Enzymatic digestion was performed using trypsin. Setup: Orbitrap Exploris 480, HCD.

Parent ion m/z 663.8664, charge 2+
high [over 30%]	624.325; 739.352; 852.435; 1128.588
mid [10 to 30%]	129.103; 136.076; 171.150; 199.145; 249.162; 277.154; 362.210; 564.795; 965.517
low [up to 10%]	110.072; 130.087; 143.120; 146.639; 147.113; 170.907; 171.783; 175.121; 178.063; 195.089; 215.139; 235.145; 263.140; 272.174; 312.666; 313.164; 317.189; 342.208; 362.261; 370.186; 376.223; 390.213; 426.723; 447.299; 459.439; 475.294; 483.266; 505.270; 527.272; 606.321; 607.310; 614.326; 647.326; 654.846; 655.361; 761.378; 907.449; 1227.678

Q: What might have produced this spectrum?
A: VVYLLDPHGASR, secure

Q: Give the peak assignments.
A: 624.325 [y6+] | 852.435 [y8+] | 1128.588 [y10+] | 739.352 [y7+] | 199.145 [b2+] | 171.150 [a2+] | 362.210 [b3+] | 136.076 [Y immonium] | 564.795 [y10++] | 965.517 [y9+] | 249.162 [int YL-CO] | 277.154 [int YL] | 483.266 [y9++] | 175.121 [y1+] | 505.270 [int YLLD] | 312.666 [y6++] | 447.299 [a4+] | 426.723 [y8++] | 475.294 [b4+] | 110.072 [H immonium] | 195.089 [int HG] | 376.223 [int VYL] | 263.140 [int VY] | 606.321 [y6-H2O+] | 390.213 [y4+] | 614.326 [y11++] | 527.272 [y5+] | 235.145 [int VY-CO]

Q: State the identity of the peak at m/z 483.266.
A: Identity of m/z 483.266: y9++ - the last 9 residues (LLDPHGASR), charge 2+.

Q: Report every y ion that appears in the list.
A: y1, y4, y5, y6, y7, y8, y9, y10 and y11.

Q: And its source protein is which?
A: Electron transfer flavoprotein-ubiquinone oxidoreductase (C3Y92_01770, A0A4P6HHS5, Solidesulfovibrio carbinolicus), residues 98 to 109.

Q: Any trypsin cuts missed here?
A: Count: 0.